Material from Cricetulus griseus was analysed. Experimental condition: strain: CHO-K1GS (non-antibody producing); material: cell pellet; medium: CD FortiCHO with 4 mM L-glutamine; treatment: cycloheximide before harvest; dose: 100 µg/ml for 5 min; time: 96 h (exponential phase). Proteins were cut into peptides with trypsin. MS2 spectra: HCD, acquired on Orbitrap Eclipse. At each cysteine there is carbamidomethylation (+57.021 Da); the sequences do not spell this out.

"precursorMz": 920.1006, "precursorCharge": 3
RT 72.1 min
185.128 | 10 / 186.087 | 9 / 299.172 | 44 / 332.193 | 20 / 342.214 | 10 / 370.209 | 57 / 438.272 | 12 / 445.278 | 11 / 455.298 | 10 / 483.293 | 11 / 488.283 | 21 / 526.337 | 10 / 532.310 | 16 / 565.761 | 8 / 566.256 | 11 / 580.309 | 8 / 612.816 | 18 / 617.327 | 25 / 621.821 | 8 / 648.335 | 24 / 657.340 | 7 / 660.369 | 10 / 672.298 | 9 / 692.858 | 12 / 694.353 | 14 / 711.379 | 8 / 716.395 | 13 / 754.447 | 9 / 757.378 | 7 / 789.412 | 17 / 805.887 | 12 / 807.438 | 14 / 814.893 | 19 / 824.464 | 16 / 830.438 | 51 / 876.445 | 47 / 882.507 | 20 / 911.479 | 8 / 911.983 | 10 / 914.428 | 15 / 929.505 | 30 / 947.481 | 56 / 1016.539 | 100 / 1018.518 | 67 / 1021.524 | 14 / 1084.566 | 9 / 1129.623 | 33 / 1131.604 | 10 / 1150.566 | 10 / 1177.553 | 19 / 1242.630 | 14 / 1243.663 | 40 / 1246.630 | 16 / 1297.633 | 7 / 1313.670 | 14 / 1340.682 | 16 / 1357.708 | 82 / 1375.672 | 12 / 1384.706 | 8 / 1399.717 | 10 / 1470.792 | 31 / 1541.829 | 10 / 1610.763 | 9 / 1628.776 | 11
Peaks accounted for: y9 at 1021.524, y10 at 1150.566, y11 at 1297.633, y14 at 1610.763, y14++ at 805.887, y20++ at 1177.553, y7-NH3 at 830.438, b9-H2O++ at 565.761, b9-NH3++ at 566.256, b11-NH3++ at 672.298, precursor-NH3+++ at 914.428
Call: QFEHLNHQNPDTFESSDLDMLIK - 60%; else other - 40%
Observed mass: 2757.280 Da
Probable second peptide in the scan: KGLQVDLQSDGTAAEDIAASEQSLGQK [z=3] - y3 at 332.193, y4 at 445.278, b5 at 526.337, y5 at 532.310, y6 at 660.369, b7 at 754.447, y7 at 789.412, y8 at 876.445, b8 at 882.507, y9 at 947.481, y10 at 1018.518, b10 at 1084.566, y11 at 1131.604, b12 at 1242.630, y12 at 1246.630, b13 at 1313.670, y13 at 1375.672, b14 at 1384.706, b16 at 1628.776